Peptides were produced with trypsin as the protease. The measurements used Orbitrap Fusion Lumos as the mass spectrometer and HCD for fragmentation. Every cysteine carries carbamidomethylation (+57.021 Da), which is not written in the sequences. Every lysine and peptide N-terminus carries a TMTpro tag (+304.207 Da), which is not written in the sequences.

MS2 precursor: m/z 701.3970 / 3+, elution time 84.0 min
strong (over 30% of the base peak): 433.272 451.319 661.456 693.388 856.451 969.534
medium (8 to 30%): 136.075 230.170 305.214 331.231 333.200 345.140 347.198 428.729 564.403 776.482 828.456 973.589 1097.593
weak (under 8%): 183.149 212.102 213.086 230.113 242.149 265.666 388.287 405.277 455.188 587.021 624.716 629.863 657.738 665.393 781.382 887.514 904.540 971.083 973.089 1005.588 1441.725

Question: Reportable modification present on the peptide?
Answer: No, there is none to report.

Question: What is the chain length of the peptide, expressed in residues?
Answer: Residues: 12.

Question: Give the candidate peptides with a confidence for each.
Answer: QPYYLQTQDPIK
ID confidence: 99%

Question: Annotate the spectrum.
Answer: 136.075 immonium Y | 212.102 int. QT-H2O | 213.086 int. DP | 230.113 int. QT | 242.149 int. LQ | 305.214 cleaved tag | 331.231 y3++ | 345.140 int. TQD | 405.277 a1+ | 433.272 b1+ | 451.319 y1+ | 564.403 y2+ | 661.456 y3+ | 665.393 a3+ | 693.388 b3+ | 776.482 y4+ | 828.456 a4+ | 856.451 b4+ | 887.514 y5-NH3+ | 904.540 y5+ | 969.534 b5+ | 1005.588 y6+ | 1097.593 b6+ | 1441.725 b9+

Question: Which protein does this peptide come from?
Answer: Nonsense-mediated mRNA decay factor SMG7 (SMG7, Q92540), residues 818 to 829.

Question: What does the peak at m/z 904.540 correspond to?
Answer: Ion y5+ is the peak at m/z 904.540: the last 5 residues (QDPIK), charge 1+.